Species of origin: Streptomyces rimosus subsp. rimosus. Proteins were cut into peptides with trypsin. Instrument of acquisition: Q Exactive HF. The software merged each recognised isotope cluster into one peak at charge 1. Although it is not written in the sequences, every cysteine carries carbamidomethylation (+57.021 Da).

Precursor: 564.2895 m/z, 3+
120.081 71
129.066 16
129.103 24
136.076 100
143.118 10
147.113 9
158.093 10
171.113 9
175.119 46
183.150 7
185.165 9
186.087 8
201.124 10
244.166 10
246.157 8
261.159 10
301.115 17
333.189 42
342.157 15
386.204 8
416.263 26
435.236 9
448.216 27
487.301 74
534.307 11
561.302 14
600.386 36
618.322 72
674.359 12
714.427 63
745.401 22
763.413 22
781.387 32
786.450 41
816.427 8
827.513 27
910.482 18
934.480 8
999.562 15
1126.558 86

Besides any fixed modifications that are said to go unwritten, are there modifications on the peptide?
No reportable modification.

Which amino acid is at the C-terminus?
It is arginine (R).

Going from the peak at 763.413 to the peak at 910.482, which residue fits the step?
Peak-to-peak difference 147.069; matches phenylalanine (F), residue mass 147.068.

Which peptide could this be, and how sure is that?
TPVHVASAFYGLDGTR
Match confidence: near certain, 99%

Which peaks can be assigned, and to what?
y1 175.119
y3 333.189
y4 448.216
y5 561.302
y6 618.322
y7 781.387
b4 435.236
b5 534.307
b8 763.413
b9 910.482
y1-NH3 158.093
b7-H2O 674.359
b8-H2O 745.401
a2 171.113
imm(F) 120.081
imm(Y) 136.076

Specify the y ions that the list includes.
y1, y3, y4, y5, y6 and y7.

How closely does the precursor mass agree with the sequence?
Theoretical m/z 564.2898; mass error -0.5 ppm.

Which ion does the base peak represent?
For m/z 136.076, the assignment is imm(Y): the immonium ion of tyrosine.

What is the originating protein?
Ubiquinone biosynthesis O-methyltransferase (ubiG6, A0ABY3ZBY7), residues 13 to 28.